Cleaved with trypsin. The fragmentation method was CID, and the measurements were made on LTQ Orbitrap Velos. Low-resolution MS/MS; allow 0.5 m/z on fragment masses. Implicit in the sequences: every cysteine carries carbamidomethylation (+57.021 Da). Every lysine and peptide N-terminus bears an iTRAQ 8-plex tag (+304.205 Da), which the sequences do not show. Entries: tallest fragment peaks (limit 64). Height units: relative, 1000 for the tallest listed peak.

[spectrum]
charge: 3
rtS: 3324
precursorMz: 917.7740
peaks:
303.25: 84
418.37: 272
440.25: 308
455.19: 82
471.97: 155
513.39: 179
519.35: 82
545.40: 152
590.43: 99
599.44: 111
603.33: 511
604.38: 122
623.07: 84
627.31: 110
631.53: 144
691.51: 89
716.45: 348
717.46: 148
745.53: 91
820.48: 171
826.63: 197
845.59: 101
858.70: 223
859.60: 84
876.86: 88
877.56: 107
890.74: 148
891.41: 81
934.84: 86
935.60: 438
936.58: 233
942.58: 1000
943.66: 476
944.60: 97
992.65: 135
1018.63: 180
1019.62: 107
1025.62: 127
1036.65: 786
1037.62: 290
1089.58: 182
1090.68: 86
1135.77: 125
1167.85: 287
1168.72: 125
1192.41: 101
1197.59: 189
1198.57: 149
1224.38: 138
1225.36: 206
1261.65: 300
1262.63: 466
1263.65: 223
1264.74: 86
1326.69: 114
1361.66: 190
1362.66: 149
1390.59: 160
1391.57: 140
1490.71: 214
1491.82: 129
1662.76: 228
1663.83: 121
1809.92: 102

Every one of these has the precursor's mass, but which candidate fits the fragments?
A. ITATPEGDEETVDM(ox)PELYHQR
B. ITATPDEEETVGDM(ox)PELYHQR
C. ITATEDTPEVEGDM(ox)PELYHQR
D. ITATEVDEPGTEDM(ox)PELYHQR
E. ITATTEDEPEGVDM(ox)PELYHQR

(C)
The number of matched b and y ions is 17 for A, 21 for B, 28 for C, 21 for D and 22 for E.

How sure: 99%
Matched peaks: y2+ = 303.25, y3+ = 440.25, y4+ = 603.33, y5+ = 716.45, y6+ = 845.59, y7+ = 942.58, y7++ = 471.97, y8+ = 1089.58, y8++ = 545.40, y10+ = 1261.65, y10++ = 631.53, y11+ = 1390.59, y12++ = 745.53, y14++ = 858.70, y20++ = 1167.85, b1+ = 418.37, b2+ = 519.35, b3+ = 590.43, b4+ = 691.51, b5+ = 820.48, b6+ = 935.60, b7+ = 1036.65, b9+ = 1262.63, b10+ = 1361.66, b11+ = 1490.71, b13+ = 1662.76, b14+ = 1809.92, b19++ = 1225.36, b16++ or b7-H2O+ = 1018.63, y4+ 13C = 604.38, y5+ 13C = 717.46, b6+ 13C = 936.58, y7+ 13C = 943.66, b7+ 13C = 1037.62, y8+ 13C = 1090.68, b9+ 13C = 1263.65, b10+ 13C = 1362.66, y11+ 13C = 1391.57, b11+ 13C = 1491.82, b13+ 13C = 1663.83